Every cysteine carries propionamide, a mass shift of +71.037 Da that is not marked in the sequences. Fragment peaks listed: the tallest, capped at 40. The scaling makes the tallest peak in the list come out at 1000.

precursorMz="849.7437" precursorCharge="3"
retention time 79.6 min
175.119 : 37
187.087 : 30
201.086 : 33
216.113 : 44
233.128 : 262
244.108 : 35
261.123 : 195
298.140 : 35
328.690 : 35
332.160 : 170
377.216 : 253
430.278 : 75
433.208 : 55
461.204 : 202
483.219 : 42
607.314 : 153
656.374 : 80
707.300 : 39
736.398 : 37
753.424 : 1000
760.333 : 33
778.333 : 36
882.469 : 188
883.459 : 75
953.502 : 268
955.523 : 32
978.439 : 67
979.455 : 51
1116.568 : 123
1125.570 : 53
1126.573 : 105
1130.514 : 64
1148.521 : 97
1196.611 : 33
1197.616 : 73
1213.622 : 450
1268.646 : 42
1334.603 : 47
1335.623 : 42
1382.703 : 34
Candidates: {"AAGSSGFEAAEIGWPYAEPPEALAR": 0.90}
Elemental formula: C115H167N29O37
Explained peaks:
175.119  y1
201.086  EA internal
216.113  GW-CO internal
233.128  PY-CO internal
244.108  GW internal
261.123  PY internal
298.140  AEP internal
328.690  y6(2+)
332.160  PYA internal
377.216  y7(2+)
430.278  y4
461.204  PYAE internal
607.314  y11(2+)
656.374  y6
707.300  b8
736.398  y7-NH3
753.424  y7
760.333  b9-H2O
778.333  b9
882.469  y8
953.502  y9
1116.568  y10
1130.514  b13-H2O
1148.521  b13
1213.622  y11
1334.603  b14

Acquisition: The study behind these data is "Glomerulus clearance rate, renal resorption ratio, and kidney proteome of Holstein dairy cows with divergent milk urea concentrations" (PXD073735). The sample derives from Bos taurus. Sample conditions: strain: German Holstein; material: kidney cortex and medulla; medium: total mixed ration, 15% crude protein. The proteins underwent trypsin digestion. The mass spectrometer used for acquisition was Q Exactive HF.